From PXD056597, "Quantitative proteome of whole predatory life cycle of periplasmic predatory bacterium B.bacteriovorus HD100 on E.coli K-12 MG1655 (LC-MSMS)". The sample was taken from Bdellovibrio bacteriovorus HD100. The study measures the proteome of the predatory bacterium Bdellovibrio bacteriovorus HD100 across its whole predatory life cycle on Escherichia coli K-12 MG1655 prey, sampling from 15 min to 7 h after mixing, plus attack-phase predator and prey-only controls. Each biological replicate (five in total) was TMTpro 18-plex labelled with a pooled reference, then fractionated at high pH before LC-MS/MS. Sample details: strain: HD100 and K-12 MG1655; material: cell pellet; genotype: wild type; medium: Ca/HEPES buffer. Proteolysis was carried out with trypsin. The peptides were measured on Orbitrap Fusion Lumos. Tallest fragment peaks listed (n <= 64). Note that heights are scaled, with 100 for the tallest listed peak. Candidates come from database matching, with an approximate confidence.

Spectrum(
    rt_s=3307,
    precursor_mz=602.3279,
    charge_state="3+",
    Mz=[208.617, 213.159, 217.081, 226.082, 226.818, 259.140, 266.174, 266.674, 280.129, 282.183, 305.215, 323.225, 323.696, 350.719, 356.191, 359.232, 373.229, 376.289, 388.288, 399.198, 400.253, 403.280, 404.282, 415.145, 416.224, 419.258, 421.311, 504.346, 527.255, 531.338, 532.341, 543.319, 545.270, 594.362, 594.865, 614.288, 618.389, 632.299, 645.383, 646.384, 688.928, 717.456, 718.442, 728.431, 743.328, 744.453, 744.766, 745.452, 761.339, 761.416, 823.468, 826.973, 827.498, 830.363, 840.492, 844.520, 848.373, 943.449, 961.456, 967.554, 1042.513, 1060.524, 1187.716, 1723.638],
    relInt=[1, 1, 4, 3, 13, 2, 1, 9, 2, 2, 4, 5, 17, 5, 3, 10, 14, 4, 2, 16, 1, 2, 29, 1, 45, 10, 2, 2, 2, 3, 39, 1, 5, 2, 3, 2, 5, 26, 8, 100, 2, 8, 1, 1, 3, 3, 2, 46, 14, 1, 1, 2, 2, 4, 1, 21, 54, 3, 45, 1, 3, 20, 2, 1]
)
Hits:
1. (+304.21)-VQNVVISESEPGSR: very high
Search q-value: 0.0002
Observed mass: 1803.962 Da
Order taken from the database: P11-R14
Explained peaks: {"b3": 646.384, "y8": 848.373, "b4": 745.452, "y9": 961.456, "y4": 416.224, "b2": 532.341, "b1": 404.282, "y6": 632.299, "b5": 844.520, "y10": 1060.524, "y4-NH3": 399.198, "y7": 761.339, "a4": 717.456, "a3": 618.389, "y5": 545.270, "cleaved tag": 305.215, "a1": 376.289, "y8-H2O": 830.363, "internal-SE": 217.081, "y9-H2O": 943.449, "y7-H2O": 743.328, "y10-H2O": 1042.513, "a2": 504.346, "b5-NH3": 827.498, "y6-H2O": 614.288, "y5-H2O": 527.255, "internal-VI": 213.159, "y4²⁺": 208.617, "b4-NH3": 728.431}